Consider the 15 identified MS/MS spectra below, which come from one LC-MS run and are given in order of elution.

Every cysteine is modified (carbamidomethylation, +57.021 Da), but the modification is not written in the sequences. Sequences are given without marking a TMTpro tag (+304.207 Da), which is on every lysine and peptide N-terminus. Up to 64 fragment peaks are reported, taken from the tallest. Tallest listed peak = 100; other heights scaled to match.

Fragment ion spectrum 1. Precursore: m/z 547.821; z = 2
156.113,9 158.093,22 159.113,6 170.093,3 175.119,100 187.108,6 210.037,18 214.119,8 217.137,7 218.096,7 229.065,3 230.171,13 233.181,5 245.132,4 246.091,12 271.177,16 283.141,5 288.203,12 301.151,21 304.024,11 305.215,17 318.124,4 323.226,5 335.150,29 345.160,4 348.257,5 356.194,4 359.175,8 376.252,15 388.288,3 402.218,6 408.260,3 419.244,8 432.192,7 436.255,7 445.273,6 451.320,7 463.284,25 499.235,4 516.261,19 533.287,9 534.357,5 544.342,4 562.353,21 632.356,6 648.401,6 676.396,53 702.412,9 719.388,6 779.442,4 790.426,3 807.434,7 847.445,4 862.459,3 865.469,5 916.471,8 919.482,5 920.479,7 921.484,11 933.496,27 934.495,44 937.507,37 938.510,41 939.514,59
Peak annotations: 158.093 [y1-NH3], 159.113 [int SV-CO], 175.119 [y1], 187.108 [int SV], 214.119 [int VN], 217.137 [int ML-CO], 218.096 [int NM-CO], 245.132 [int ML], 246.091 [int NM], 271.177 [y2-NH3], 283.141 [int SVN-H2O], 288.203 [y2], 301.151 [int SVN], 305.215 [whole tag], 345.160 [int VNM], 348.257 [a1], 359.175 [int NML], 376.252 [b1], 402.218 [y3-NH3], 419.244 [y3], 432.192 [int SVNM], 445.273 [b2-H2O], 463.284 [b2], 516.261 [y4-NH3], 533.287 [y4], 534.357 [a3], 544.342 [b3-H2O], 562.353 [b3], 632.356 [y5], 648.401 [a4], 676.396 [b4], 719.388 [y6], 779.442 [a5], 807.434 [b5]
Call: ASVNMLR
Confidence in the match: firm
Mods: only the fixed ones | Chemical formula: C40[13C]7H84N12[15N]2O13S | Stretches of unproven order: none

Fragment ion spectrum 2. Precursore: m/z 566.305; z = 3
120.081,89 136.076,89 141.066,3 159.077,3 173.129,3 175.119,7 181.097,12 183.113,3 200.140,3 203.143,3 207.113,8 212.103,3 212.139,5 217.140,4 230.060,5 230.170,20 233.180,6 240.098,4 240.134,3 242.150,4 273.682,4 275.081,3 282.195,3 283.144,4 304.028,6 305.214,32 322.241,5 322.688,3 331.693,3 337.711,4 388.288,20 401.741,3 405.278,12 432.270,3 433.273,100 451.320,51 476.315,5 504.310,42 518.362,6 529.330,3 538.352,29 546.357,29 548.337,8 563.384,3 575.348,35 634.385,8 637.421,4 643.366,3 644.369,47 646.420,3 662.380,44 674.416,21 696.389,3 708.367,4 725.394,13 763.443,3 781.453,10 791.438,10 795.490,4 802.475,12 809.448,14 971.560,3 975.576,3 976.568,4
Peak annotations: 120.081 [immonium F], 136.076 [immonium Y], 141.066 [int AS-H2O], 159.077 [int AS], 275.081 [int CN], 305.214 [whole tag], 405.278 [a1], 433.273 [b1], 451.320 [y1], 476.315 [a2], 504.310 [b2], 548.337 [y2-NH3], 575.348 [b3], 634.385 [a4], 644.369 [b4-H2O], 662.380 [b4], 708.367 [y3-NH3], 725.394 [y3], 781.453 [a5], 791.438 [b5-H2O], 809.448 [b5]
Call: QAASFYCNK
Confidence in the match: firm
Mods: only the fixed ones | Chemical formula: C63[13C]14H119N15[15N]4O21S | Stretches of unproven order: C7-N8

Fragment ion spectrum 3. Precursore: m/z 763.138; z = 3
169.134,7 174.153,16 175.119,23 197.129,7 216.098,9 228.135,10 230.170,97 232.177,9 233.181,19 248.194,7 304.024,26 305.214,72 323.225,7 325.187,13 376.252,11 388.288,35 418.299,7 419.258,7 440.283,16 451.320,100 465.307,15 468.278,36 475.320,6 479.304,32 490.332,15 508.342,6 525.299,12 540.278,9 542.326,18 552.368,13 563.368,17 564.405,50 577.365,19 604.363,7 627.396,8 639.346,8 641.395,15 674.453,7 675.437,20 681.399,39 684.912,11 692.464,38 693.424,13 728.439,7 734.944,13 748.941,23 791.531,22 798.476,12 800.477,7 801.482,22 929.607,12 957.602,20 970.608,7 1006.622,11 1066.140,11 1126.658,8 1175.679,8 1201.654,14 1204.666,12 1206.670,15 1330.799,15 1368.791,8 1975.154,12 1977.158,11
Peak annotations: 305.214 [whole tag], 325.187 [int PVQ], 440.283 [a1], 451.320 [y1], 468.278 [b1], 479.304 [b3^2+], 525.299 [b2], 540.278 [int PVQSQ], 564.405 [y2], 577.365 [b5^2+], 639.346 [int PVQSQV], 641.395 [b6^2+], 674.453 [y3-H2O], 675.437 [y3-NH3], 684.912 [b7^2+], 692.464 [y3], 748.941 [b8^2+], 791.531 [y4], 798.476 [b9^2+], 929.607 [a3], 957.602 [b3], 1006.622 [y6], 1330.799 [y9]
Call: YGKPVQSQVQLK
Confidence in the match: firm
Mods: only the fixed ones | Chemical formula: C86[13C]21H178N20[15N]6O27 | Stretches of unproven order: P4-V5

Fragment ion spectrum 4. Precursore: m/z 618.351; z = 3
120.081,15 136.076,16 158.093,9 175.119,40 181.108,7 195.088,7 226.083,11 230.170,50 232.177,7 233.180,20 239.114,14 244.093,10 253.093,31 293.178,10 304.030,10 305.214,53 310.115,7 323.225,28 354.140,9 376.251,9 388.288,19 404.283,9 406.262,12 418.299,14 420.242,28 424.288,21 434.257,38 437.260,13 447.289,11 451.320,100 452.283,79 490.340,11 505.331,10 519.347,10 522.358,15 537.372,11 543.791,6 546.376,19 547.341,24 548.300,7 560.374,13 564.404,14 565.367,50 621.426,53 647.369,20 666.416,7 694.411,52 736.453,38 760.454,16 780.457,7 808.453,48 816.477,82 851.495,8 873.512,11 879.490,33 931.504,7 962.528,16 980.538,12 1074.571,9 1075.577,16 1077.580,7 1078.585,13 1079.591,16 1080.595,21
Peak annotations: 120.081 [immonium F], 226.083 [int EN-H2O], 239.114 [int TH], 244.093 [int EN], 253.093 [int HD], 305.214 [whole tag], 310.115 [int HDG], 354.140 [int THD], 424.288 [a1], 437.260 [y5^2+], 451.320 [y1], 452.283 [b1], 537.372 [a2], 564.404 [y2], 565.367 [b2], 621.426 [y3], 666.416 [a3], 694.411 [b3], 736.453 [y4], 780.457 [a4], 808.453 [b4], 851.495 [a5], 873.512 [y5], 879.490 [b5], 962.528 [b6-H2O], 980.538 [b6]
Call: FIENATHDGLK
Confidence in the match: firm
Mods: only the fixed ones | Chemical formula: C71[13C]14H135N17[15N]4O24 | Stretches of unproven order: none

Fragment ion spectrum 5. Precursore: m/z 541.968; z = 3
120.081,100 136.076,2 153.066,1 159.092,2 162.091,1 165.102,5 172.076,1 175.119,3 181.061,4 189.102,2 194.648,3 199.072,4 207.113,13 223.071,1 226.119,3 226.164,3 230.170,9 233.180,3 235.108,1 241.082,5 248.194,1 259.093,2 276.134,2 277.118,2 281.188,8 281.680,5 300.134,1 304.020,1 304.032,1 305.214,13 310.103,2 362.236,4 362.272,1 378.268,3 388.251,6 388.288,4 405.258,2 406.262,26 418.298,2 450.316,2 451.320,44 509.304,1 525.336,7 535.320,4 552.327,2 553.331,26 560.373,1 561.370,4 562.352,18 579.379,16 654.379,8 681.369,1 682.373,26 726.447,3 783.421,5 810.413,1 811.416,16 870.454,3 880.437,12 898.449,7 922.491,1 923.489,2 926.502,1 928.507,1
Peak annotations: 120.081 [immonium F], 207.113 [int SF-CO], 226.164 [y1^2+], 235.108 [int SF], 241.082 [int EE-H2O], 259.093 [int EE], 276.134 [int FQ], 277.118 [int FE], 281.680 [y2-NH3^2+], 305.214 [whole tag], 378.268 [a1], 406.262 [b1], 451.320 [y1], 525.336 [a2], 535.320 [b2-H2O], 553.331 [b2], 561.370 [y2-H2O], 562.352 [y2-NH3], 579.379 [y2], 654.379 [a3], 682.373 [b3], 726.447 [y3], 783.421 [a4], 811.416 [b4], 870.454 [a5], 880.437 [b5-H2O], 898.449 [b5]
Call: TFEESFQK
Confidence in the match: firm
Mods: only the fixed ones | Chemical formula: C62[13C]14H116N12[15N]4O22 | Stretches of unproven order: none

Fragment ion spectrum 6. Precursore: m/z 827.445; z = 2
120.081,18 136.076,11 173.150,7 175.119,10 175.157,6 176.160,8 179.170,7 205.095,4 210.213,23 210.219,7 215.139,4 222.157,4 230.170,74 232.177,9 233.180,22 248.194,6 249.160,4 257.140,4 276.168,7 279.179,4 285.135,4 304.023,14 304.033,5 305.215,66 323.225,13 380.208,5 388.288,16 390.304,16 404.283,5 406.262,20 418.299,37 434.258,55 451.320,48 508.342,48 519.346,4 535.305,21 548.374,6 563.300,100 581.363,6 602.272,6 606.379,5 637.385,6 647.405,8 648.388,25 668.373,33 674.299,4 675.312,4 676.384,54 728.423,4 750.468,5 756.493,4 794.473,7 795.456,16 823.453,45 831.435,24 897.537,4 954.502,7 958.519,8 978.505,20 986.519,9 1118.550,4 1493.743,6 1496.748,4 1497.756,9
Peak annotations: 120.081 [immonium F], 136.076 [immonium Y], 305.215 [whole tag], 406.262 [a1], 434.258 [b1], 451.320 [y1], 508.342 [y2], 535.305 [a2], 563.300 [b2], 648.388 [a3], 668.373 [y3], 676.384 [b3], 795.456 [a4], 823.453 [b4], 831.435 [y4], 958.519 [a5], 978.505 [y5], 986.519 [b5]
Call: EEIFYCGK
Confidence in the match: firm
Mods: only the fixed ones | Chemical formula: C63[13C]14H118N12[15N]4O21S | Stretches of unproven order: none

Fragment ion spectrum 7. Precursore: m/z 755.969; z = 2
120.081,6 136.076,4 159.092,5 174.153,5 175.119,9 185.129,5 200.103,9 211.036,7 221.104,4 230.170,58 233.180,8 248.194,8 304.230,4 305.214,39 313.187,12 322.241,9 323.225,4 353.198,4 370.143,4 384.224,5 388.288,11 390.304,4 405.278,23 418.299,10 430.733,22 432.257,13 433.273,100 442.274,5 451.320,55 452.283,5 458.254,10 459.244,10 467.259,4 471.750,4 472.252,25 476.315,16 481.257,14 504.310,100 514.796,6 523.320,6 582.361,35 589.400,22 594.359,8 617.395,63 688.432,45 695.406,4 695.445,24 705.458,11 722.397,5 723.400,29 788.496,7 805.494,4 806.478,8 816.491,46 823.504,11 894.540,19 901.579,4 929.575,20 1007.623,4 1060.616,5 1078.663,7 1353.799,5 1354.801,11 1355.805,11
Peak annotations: 185.129 [int AI], 200.103 [int AQ], 305.214 [whole tag], 313.187 [int IAQ], 384.224 [int AIAQ], 405.278 [a1], 433.273 [b1], 451.320 [y1], 476.315 [a2], 504.310 [b2], 582.361 [y2], 589.400 [a3], 617.395 [b3], 688.432 [b4], 695.445 [y3], 788.496 [a5], 805.494 [y4-H2O], 806.478 [y4-NH3], 816.491 [b5], 823.504 [y4], 894.540 [y5], 901.579 [a6], 929.575 [b6], 1007.623 [y6], 1060.616 [b7], 1078.663 [y7]
Call: QAIAQLMK
Confidence in the match: firm
Mods: only the fixed ones | Chemical formula: C55[13C]14H121N13[15N]4O17S | Stretches of unproven order: none

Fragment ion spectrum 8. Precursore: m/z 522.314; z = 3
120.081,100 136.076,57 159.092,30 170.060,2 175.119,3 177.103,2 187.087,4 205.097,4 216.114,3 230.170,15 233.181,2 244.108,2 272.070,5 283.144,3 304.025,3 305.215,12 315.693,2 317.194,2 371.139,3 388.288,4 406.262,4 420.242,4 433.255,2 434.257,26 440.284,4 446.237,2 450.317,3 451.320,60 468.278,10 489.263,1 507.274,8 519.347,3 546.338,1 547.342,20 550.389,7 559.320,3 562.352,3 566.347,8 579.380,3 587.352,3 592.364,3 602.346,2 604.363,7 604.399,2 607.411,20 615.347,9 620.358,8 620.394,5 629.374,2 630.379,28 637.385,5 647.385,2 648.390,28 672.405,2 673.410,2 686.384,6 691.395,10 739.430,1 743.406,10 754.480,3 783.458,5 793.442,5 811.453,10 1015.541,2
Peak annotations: 120.081 [immonium F], 136.076 [immonium Y], 177.103 [int FG-CO], 205.097 [int FG], 305.215 [whole tag], 406.262 [a1], 434.257 [b1], 451.320 [y1], 519.347 [a2], 547.342 [b2], 550.389 [y2], 607.411 [y3], 620.394 [a3], 630.379 [b3-H2O], 648.390 [b3], 754.480 [y4], 783.458 [a4], 793.442 [b4-H2O], 811.453 [b4], 1015.541 [b6]
Call: ELTYFGVK
Confidence in the match: firm
Mods: only the fixed ones | Chemical formula: C62[13C]14H119N11[15N]4O19 | Stretches of unproven order: none

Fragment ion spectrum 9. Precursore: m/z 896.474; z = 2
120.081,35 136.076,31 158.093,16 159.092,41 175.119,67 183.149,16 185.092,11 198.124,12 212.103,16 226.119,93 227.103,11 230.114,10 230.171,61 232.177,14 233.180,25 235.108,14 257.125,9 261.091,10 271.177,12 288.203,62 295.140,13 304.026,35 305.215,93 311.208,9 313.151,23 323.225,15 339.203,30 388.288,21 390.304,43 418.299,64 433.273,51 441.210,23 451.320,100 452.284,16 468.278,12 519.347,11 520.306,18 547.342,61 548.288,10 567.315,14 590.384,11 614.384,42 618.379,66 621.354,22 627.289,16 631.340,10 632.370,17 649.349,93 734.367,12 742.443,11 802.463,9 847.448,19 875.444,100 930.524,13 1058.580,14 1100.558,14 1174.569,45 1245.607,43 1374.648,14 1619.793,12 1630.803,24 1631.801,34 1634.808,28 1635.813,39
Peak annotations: 158.093 [y1-NH3], 159.092 [immonium W], 175.119 [y1], 271.177 [y2-NH3], 288.203 [y2], 295.140 [int PSQ-H2O], 305.215 [whole tag], 313.151 [int PSQ], 390.304 [a1], 418.299 [b1], 441.210 [int PSQQ], 519.347 [a2], 547.342 [b2], 548.288 [y4], 590.384 [a3], 618.379 [b3], 627.289 [int PSQQW], 734.367 [y5], 802.463 [b5], 930.524 [b6], 1058.580 [b7], 1174.569 [y9], 1245.607 [y10], 1374.648 [y11]
Call: LEAPSQQWMELR
Confidence in the match: firm
Mods: only the fixed ones | Chemical formula: C73[13C]7H127N19[15N]2O23S | Stretches of unproven order: P4-S5, M9-E10

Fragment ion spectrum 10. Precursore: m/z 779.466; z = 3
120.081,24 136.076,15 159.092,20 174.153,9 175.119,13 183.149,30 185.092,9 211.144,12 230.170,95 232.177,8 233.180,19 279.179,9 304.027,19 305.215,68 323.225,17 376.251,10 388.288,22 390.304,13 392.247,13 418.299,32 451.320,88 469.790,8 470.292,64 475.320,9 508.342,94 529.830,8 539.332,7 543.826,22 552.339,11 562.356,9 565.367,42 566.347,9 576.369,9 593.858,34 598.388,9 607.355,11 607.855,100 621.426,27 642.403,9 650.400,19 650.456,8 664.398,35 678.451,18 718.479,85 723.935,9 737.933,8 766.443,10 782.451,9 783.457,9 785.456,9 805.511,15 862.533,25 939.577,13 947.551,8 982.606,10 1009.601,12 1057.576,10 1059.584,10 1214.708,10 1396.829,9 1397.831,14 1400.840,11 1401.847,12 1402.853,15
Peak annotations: 120.081 [immonium F], 183.149 [int PL-CO], 185.092 [int SP], 211.144 [int PL], 305.215 [whole tag], 392.247 [b1], 451.320 [y1], 470.292 [b3^2+], 508.342 [y2], 543.826 [b4^2+], 607.855 [b5^2+], 621.426 [y3], 664.398 [b6^2+], 718.479 [y4], 737.933 [b7^2+], 766.443 [b8^2+], 805.511 [y5], 862.533 [y6], 939.577 [b3], 1009.601 [y7], 1214.708 [b5]
Call: SKDFQLFGSPLGK
Confidence in the match: firm
Mods: only the fixed ones | Chemical formula: C90[13C]21H177N19[15N]6O28 | Stretches of unproven order: K2-D3

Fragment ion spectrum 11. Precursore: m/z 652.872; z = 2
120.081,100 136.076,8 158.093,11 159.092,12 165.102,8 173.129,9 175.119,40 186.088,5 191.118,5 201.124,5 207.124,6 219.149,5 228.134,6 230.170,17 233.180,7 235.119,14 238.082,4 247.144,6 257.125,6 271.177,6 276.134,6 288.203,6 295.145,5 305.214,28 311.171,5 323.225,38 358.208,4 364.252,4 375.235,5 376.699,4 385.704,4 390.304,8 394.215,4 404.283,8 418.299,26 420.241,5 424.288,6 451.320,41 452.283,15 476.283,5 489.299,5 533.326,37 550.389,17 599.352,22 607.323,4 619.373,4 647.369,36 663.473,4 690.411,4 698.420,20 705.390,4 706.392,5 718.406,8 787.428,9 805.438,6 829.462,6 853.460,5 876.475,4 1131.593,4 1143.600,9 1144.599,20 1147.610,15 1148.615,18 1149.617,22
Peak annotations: 120.081 [immonium F], 158.093 [y1-NH3], 175.119 [y1], 271.177 [y2-NH3], 288.203 [y2], 305.214 [whole tag], 358.208 [y3-NH3], 375.235 [y3], 424.288 [a1], 452.283 [b1], 476.283 [y4], 599.352 [b2], 607.323 [y5], 698.420 [b3], 706.392 [y6], 829.462 [b4], 853.460 [y7]
Call: FFVMTSLR
Confidence in the match: firm
Mods: only the fixed ones | Chemical formula: C55[13C]7H98N12[15N]2O14S | Stretches of unproven order: none

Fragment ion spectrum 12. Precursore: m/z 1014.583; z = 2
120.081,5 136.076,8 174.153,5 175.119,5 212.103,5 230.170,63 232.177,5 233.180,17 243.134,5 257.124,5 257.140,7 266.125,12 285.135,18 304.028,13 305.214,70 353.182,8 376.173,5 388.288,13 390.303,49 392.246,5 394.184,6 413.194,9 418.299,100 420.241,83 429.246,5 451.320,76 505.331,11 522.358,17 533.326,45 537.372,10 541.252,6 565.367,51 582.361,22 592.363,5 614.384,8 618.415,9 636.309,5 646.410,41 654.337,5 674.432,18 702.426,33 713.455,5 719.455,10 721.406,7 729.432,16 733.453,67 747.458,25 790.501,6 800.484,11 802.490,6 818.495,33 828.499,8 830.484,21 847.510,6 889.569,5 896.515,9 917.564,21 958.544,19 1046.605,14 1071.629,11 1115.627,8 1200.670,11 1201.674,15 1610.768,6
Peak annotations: 120.081 [immonium F], 305.214 [whole tag], 390.303 [a1], 394.184 [int HQQ], 413.194 [int FHQ], 418.299 [b1], 451.320 [y1], 537.372 [a2], 541.252 [int FHQQ], 565.367 [b2], 582.361 [y2], 674.432 [a3], 702.426 [b3], 729.432 [y3], 802.490 [a4], 828.499 [y4], 830.484 [b4], 958.544 [b5], 1071.629 [b6], 1200.670 [b7], 1201.674 [b7 isotope]
Call: IFHQQLEVFMK
Confidence in the match: firm
Mods: only the fixed ones | Chemical formula: C83[13C]14H152N18[15N]4O22S | Stretches of unproven order: none

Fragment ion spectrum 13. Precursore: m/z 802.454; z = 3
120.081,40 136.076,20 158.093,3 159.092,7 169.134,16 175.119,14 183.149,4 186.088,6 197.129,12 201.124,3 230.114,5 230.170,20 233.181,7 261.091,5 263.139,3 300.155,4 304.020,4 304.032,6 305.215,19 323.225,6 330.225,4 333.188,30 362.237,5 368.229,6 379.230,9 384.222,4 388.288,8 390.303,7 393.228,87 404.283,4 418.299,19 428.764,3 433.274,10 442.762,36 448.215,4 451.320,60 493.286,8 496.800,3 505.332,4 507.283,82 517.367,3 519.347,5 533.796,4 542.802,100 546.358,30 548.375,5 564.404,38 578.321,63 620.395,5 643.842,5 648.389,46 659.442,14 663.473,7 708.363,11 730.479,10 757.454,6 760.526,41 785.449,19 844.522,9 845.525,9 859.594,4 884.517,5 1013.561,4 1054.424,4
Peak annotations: 169.134 [int VP-CO], 197.129 [int VP], 261.091 [int ME], 300.155 [int VEA], 305.215 [whole tag], 384.222 [b4-H2O^2+], 390.303 [a1], 393.228 [b4^2+], 418.299 [b1], 442.762 [b5^2+], 451.320 [y1], 507.283 [b6^2+], 519.347 [b2], 533.796 [b7-H2O^2+], 542.802 [b7^2+], 564.404 [y2], 578.321 [b8^2+], 620.395 [a3], 643.842 [b9^2+], 648.389 [b3], 663.473 [y3], 708.363 [b10^2+], 757.454 [a4], 760.526 [y4], 785.449 [b4], 859.594 [y5], 884.517 [b5], 1013.561 [b6]
Call: ITEHVEAAMEMVPVLK
Confidence in the match: firm
Mods: only the fixed ones | Chemical formula: C95[13C]14H183N21[15N]4O30S2 | Stretches of unproven order: none

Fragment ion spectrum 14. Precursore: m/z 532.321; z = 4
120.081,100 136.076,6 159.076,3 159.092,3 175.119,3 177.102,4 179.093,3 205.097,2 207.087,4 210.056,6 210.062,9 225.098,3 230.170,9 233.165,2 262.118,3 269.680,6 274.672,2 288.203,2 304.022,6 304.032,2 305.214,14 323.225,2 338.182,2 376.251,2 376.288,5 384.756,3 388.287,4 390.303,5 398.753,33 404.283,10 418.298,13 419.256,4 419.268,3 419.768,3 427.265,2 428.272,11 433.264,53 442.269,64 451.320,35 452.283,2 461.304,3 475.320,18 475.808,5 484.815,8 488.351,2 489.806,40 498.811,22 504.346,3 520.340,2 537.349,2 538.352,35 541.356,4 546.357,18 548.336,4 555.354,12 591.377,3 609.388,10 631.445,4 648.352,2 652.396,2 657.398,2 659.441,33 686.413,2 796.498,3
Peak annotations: 120.081 [immonium F], 159.076 [int AS], 177.102 [int FG-CO], 205.097 [int FG], 207.087 [int HS-H2O], 225.098 [int HS], 262.118 [int FGG], 269.680 [y2^2+], 305.214 [whole tag], 338.182 [int IHS], 390.303 [a1], 398.753 [b5^2+], 418.298 [b1], 433.264 [b6-H2O^2+], 442.269 [b6^2+], 451.320 [y1], 475.320 [b2], 489.806 [b7-H2O^2+], 498.811 [b7^2+], 520.340 [y2-H2O], 538.352 [y2], 546.357 [b3], 555.354 [b8^2+], 591.377 [y3-H2O], 609.388 [y3], 631.445 [a4], 657.398 [b10^2+], 659.441 [b4], 796.498 [b5]
Call: IGAIHSLIFGGFASK
Confidence in the match: firm
Mods: only the fixed ones | Chemical formula: C88[13C]14H162N20[15N]4O24 | Stretches of unproven order: F9-G10, G11-F12

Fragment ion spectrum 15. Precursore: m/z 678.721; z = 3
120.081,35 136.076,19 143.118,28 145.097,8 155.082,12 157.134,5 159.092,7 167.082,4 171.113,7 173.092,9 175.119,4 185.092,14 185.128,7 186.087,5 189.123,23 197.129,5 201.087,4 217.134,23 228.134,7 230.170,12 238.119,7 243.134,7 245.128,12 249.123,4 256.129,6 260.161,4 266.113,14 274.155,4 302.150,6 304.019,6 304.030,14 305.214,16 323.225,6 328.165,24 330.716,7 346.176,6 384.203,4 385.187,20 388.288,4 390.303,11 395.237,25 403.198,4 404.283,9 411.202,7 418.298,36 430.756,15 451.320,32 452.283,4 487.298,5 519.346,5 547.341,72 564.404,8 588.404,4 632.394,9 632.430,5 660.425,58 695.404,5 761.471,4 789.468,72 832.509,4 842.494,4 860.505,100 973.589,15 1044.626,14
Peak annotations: 120.081 [immonium F], 145.097 [int TA-CO], 155.082 [int GP], 157.134 [int AI-CO], 171.113 [y2-H2O], 173.092 [int TA], 185.128 [int AI], 186.087 [int QG], 189.123 [y2], 201.087 [int EA], 217.134 [int PF-CO], 228.134 [int VQ], 243.134 [int EI], 245.128 [int PF], 249.123 [int FT], 260.161 [y3], 302.150 [int GPF], 305.214 [whole tag], 328.165 [int PFT-H2O], 346.176 [int PFT], 390.303 [a1], 403.198 [int GPFT], 418.298 [b1], 519.346 [a2], 547.341 [b2], 632.430 [a3], 660.425 [b3], 761.471 [a4], 789.468 [b4], 832.509 [a5], 842.494 [b5-H2O], 860.505 [b5], 973.589 [b6], 1044.626 [b7]
Call: IEIEAIAVQGPFTTAGL
Confidence in the match: firm
Mods: only the fixed ones | Chemical formula: C87[13C]7H153N19[15N]2O28 | Stretches of unproven order: V8-T14, G16-L17

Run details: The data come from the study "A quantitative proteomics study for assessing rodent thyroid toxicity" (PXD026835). This one is from Rattus norvegicus. Male Wistar rats were fed the direct thyroid toxicant propylthiouracil or the indirect toxicant phenytoin at two doses for 2 or 4 weeks, or 4 weeks plus 2 weeks recovery, with vehicle-diet controls, to study thyroid toxicity by multi-omics. Liver and thyroid proteomes were measured in TMTpro 16-plex mixes, each combining treatment groups, controls and a pooled reference. The runs here are the two fractions of one liver TMT mix. The sample: strain: Wistar (RjHan:WI), male; material: liver; fraction: 1. Digest: trypsin. Instrument: Q Exactive HF, HCD.